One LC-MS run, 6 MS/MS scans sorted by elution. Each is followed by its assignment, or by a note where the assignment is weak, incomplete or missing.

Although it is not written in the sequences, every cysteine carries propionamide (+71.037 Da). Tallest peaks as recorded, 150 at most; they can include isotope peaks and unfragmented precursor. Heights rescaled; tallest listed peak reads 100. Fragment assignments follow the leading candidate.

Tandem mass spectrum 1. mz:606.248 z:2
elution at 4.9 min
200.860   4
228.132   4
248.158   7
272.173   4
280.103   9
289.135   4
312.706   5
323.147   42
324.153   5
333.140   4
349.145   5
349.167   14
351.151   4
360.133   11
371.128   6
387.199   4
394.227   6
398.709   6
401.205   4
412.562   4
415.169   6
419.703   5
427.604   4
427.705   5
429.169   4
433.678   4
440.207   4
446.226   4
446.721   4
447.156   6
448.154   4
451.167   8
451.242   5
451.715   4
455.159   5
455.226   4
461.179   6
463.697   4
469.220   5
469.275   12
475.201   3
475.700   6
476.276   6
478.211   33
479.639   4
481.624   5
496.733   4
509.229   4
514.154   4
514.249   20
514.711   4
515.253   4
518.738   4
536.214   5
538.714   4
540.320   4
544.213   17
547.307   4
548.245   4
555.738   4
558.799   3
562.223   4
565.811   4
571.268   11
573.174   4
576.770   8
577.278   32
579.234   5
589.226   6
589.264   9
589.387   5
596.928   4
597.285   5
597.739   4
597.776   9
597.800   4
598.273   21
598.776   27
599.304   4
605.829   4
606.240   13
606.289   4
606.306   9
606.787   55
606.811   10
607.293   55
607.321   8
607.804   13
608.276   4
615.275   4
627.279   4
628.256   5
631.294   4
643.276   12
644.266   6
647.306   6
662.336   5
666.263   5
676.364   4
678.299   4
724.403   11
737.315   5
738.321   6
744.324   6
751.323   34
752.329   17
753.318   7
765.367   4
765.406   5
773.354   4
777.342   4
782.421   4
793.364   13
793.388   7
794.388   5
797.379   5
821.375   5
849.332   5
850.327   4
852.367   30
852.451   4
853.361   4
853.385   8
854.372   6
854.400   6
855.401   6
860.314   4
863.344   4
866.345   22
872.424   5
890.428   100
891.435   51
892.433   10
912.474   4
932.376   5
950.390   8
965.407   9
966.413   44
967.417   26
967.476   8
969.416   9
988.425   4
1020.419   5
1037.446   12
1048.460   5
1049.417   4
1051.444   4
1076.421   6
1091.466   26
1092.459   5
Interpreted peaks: y2 +CR = 349.17 | y3 +E = 478.21 | y4 +V = 577.28 | y5 +C = 751.32 | y6 +T = 852.37 | y7 +N = 966.41 | y8 +A = 1037.45 | b3 +CAN = 360.13 | b4 +T = 461.18 | b7 +CVE = 863.34 | y7-NH3^2+ = 475.20 | y8-NH3 = 1020.42 | precursor-NH3^2+ = 597.74 | y5 iso1 = 752.33 | y7 iso1 = 967.42
Best match: CANTCVECR
Match confidence: high
Also possible: none in contention

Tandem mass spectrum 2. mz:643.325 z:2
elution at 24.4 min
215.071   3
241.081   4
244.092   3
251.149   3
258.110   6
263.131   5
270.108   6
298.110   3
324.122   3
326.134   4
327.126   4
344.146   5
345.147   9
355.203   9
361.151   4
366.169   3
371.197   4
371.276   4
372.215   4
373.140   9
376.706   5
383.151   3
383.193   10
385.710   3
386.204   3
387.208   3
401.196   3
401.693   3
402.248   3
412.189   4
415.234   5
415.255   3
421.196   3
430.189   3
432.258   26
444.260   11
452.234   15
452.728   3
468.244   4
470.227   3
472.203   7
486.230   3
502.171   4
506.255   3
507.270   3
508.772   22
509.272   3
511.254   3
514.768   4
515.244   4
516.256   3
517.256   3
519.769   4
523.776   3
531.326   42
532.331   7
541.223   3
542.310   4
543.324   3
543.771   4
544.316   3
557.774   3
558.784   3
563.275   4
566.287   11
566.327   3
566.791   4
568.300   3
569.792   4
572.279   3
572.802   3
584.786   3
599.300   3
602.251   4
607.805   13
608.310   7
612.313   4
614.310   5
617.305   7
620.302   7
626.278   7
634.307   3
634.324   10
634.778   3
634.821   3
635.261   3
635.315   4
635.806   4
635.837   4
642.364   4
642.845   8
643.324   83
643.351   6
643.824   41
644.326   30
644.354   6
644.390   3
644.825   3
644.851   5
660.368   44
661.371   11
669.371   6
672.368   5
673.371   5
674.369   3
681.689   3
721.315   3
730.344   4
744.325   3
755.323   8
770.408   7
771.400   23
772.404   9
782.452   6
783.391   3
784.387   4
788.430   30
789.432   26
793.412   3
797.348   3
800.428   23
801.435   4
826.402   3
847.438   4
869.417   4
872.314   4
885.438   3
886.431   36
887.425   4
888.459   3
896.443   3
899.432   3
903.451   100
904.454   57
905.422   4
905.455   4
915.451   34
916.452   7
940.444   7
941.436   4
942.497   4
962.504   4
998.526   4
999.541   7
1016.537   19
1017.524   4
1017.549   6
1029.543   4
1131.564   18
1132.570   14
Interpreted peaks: y3 +KER = 432.26 | y4 +V = 531.33 | y5 +E = 660.37 | y6 +Q = 788.43 | y7 +D = 903.45 | y7^2+ = 452.23 | y8 +L = 1016.54 | y8^2+ = 508.77 | y9 +D = 1131.56 | y9^2+ = 566.29 | y10^2+ +T[-18.0106] = 607.81 | b3 +AT[-18.0106]D = 270.11 | b4 +L = 383.19 | b6 +DQ = 626.28 | b7 +E = 755.32 | y3-NH3 = 415.23 | y6-NH3 = 771.40 | y6-H2O^2+ = 385.71 | y6-NH3^2+ = 386.20 | y7-H2O = 885.44 | y7-NH3 = 886.43 | y8-H2O = 998.53 | y9-NH3^2+ = 557.77 | precursor-H2O^2+ = 634.32 | precursor^2+ = 643.32 | int(DQ) = 244.09 | int(QE) = 258.11 | int(DLD) = 344.15 | int(DLDQ) = 472.20 | y8^2+ iso1 = 509.27 | y4 iso1 = 532.33 | y9^2+ iso1 = 566.79 | y10^2+ iso1 = 608.31 | precursor-H2O^2+ iso1 = 634.82 | precursor^2+ iso1 = 643.82 | precursor^2+ iso2 = 644.33 | precursor^2+ iso3 = 644.83 | y5 iso1 = 661.37 | y6-NH3 iso1 = 772.40 | y6 iso1 = 789.43 | y7 iso1 = 904.45 | y7 iso2 = 905.46 | y9 iso1 = 1132.57
Best match: AT[-18.0106]DLDQEVKER
Match confidence: fairly high
Also possible: none in contention

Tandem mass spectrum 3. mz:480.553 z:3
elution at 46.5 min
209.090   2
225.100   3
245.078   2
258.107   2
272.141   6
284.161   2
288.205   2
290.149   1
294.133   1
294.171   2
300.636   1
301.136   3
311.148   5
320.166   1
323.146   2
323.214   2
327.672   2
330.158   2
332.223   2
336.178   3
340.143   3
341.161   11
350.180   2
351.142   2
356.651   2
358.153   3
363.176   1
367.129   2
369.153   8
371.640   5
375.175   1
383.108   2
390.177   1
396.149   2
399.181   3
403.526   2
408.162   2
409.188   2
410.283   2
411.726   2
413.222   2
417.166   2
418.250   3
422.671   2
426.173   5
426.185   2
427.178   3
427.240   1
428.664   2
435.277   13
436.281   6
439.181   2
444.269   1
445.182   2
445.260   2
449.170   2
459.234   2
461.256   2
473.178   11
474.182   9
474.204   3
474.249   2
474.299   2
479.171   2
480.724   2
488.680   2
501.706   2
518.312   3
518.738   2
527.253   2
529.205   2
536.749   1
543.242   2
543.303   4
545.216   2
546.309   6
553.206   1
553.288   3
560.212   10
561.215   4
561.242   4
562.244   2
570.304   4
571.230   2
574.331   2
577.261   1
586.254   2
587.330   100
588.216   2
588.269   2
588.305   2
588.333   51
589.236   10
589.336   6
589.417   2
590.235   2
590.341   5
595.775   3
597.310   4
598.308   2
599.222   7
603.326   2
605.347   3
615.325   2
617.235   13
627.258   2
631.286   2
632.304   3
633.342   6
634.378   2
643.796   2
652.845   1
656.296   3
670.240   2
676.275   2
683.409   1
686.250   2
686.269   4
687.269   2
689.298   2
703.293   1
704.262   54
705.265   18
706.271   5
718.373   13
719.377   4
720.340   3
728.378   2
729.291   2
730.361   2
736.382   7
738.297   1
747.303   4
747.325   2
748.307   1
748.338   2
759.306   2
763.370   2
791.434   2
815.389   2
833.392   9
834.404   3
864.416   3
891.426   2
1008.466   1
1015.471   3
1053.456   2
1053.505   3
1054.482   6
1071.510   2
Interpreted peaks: y2 +IR = 288.21 | y3 +F = 435.28 | y4 +T[-18.0106] = 518.31 | y5 +S = 605.35 | y6 +M = 736.38 | y9 +GYD = 1071.51 | y10^3+ +H = 403.53 | b4 = 369.15 | b5 +G = 426.17 | b6 +Y = 589.24 | b7 +D = 704.26 | y3-NH3 = 418.25 | y5-H2O = 587.33 | y5-NH3 = 588.31 | y5-H2O^2+ = 294.17 | y6-H2O = 718.37 | y7-H2O = 833.39 | y9-H2O = 1053.51 | y9-NH3 = 1054.48 | y9-H2O^2+ = 527.25 | y10-H2O^2+ = 595.78 | b4-H2O = 351.14 | b5-H2O = 408.16 | b6-H2O = 571.23 | b7-H2O = 686.25 | a4 = 341.16 | a6 = 561.24 | a7 = 676.28 | int(SH) = 225.10 | int(HGY) = 358.15 | int(SHGY) = 445.18 | int(HGYD) = 473.18 | b5 iso1 = 427.18 | y3 iso1 = 436.28 | a6 iso1 = 562.24 | b6 iso1 = 590.24 | b7 iso1 = 705.27 | b7 iso2 = 706.27 | y6-H2O iso1 = 719.38
Best match: SGSHGYDMST[-18.0106]FIR
Match confidence: medium
Also possible: SGSHGYDMS[-18.0106]TFIR (very low)
Localization is not certain.

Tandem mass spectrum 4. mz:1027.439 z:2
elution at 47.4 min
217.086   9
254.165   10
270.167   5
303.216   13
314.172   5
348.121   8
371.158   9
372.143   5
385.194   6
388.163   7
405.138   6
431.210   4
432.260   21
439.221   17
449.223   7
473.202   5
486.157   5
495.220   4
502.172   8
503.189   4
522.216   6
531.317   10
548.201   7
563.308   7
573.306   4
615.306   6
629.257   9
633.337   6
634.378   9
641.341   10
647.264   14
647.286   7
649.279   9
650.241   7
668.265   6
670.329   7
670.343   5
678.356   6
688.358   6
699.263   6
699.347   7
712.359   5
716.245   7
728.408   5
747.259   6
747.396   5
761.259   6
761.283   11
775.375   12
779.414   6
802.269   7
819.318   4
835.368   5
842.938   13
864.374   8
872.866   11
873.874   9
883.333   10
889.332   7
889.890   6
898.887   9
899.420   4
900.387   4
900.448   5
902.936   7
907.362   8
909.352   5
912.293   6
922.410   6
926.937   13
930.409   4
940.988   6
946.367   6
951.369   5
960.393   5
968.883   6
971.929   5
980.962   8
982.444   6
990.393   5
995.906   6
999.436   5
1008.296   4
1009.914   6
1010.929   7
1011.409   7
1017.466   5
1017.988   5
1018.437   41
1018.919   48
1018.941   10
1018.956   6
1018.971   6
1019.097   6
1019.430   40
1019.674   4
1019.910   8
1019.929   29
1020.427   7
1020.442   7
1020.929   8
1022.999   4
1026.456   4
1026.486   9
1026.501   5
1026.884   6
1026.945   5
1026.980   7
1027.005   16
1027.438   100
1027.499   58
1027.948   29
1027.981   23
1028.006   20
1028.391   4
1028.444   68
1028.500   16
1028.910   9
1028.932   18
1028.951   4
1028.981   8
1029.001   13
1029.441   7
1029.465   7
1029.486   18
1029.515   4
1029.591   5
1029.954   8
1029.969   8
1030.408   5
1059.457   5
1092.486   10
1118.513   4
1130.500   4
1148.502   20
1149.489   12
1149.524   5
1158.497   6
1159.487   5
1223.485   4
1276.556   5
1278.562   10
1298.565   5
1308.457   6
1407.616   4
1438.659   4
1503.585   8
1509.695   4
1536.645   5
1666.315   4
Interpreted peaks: y4 = 449.22 | y6 +AL = 633.34 | y8 +GG = 747.40 | y13 = 1148.50 | y14 +Q = 1276.56 | y15 +M = 1407.62 | b3 +QMQ = 388.16 | b5 +MQ = 647.26 | b19^2+ = 968.88 | y4-H2O = 431.21 | y13-H2O = 1130.50 | b4-NH3 = 502.17 | b5-H2O = 629.26 | b6-NH3 = 761.28 | b7-NH3 = 889.33 | b8-NH3 = 946.37 | b19-NH3^2+ = 960.39 | precursor-H2O^2+ = 1018.44 | precursor-NH3^2+ = 1018.92 | precursor-H2O^2+ iso1 = 1018.94
Best match: QMQMQMQGGDGDGGALGHHV
Match confidence: fairly high
Also possible: none in contention

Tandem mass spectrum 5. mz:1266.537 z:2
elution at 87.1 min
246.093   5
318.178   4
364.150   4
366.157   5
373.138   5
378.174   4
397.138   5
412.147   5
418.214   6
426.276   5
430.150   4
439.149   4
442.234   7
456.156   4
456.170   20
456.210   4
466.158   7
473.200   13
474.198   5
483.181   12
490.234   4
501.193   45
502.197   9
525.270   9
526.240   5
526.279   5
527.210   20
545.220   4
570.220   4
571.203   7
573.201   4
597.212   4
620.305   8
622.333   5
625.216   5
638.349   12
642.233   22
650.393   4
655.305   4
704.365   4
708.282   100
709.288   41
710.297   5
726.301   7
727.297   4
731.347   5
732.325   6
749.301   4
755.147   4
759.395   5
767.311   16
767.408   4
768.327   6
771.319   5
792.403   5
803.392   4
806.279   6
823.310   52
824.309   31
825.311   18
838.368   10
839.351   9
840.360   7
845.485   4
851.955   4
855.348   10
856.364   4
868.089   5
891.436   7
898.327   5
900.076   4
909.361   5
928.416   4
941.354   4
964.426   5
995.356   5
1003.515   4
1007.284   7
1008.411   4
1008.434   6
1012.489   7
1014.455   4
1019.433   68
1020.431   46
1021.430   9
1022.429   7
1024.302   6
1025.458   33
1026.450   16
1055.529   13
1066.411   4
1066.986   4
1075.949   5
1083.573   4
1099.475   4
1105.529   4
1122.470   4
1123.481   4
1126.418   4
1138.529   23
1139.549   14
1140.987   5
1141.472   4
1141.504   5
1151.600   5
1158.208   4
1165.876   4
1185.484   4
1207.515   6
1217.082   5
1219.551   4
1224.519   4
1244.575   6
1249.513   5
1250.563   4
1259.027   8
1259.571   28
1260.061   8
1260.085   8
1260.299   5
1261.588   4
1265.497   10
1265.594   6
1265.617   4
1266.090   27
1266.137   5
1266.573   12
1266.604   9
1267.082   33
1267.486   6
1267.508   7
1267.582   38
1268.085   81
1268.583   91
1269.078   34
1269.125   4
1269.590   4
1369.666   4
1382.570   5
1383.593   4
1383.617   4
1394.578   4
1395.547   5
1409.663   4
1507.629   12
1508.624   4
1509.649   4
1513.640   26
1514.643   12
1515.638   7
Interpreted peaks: y6 = 708.28 | y7 +D = 823.31 | y9 +PV = 1019.43 | y13 = 1507.63 | b3 +NEE = 373.14 | b4 +G = 430.15 | b5 +A = 501.19 | b7 +PQ = 726.30 | b8 +E = 855.35 | b10 +GI = 1025.46 | b11 +L = 1138.53 | b14 +EDM = 1513.64 | y3-H2O = 364.15 | y7-NH3 = 806.28 | b4-H2O = 412.15 | b5-H2O = 483.18 | b10-NH3 = 1008.43 | a5 = 473.20 | int(PDNE) = 456.17 | int(PQEGI) = 525.27 | int(PDNEA) = 527.21 | int(PQEGIL) = 638.35 | b5 iso1 = 502.20 | y6 iso1 = 709.29 | y6 iso2 = 710.30 | y7 iso1 = 824.31 | y7 iso2 = 825.31 | y9 iso1 = 1020.43 | y9 iso2 = 1021.43 | y9 iso3 = 1022.43 | y13 iso1 = 1508.62 | b14 iso1 = 1514.64 | b14 iso2 = 1515.64
Best match: NEEGAPQEGILEDMPVDPDNEAY
Match confidence: fairly high
Also possible: none in contention

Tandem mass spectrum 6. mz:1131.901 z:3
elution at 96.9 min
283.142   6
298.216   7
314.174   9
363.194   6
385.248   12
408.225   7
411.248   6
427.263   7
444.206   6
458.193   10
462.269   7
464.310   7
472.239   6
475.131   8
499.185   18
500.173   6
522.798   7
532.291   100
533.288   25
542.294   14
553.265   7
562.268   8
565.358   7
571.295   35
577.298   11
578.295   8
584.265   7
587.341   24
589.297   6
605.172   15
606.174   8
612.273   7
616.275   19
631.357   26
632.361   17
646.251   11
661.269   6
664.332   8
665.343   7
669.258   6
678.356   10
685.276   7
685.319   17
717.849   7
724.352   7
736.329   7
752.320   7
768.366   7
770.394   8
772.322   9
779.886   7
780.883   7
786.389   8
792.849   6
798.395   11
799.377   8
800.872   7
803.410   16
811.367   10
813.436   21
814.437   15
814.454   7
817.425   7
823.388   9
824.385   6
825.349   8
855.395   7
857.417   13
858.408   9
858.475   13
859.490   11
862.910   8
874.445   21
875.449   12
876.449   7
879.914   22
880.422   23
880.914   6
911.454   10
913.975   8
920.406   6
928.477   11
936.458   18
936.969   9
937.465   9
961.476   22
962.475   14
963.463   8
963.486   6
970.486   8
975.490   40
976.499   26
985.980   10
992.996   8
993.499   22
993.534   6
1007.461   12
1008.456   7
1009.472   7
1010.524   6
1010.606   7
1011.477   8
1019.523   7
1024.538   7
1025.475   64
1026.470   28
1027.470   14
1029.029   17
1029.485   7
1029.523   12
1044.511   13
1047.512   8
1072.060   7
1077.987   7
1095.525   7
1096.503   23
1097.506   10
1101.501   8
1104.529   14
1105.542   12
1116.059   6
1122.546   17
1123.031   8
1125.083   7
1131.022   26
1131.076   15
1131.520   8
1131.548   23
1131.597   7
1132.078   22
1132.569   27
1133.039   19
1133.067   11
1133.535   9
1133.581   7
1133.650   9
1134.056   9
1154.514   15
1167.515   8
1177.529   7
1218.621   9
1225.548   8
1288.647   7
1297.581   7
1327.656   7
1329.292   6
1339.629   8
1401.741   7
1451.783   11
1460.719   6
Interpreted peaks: nothing assigned
Best match: unknown

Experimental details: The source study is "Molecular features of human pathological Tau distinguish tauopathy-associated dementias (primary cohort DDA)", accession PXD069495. The sample under study is from Homo sapiens. Cortex homogenised, sarkosyl-insoluble fraction isolated by ultracentrifugation, FASP trypsin digestion with acrylamide alkylation, C18 desalting; nanoElute C18 90 min gradient on timsTOF Pro in DDA-PASEF mode. Sample details: material: cerebral cortex; clinical group: Alzheimer disease; extract: sarkosyl-insoluble fraction. Digestion: trypsin. The experiment used timsTOF Pro as its mass spectrometer.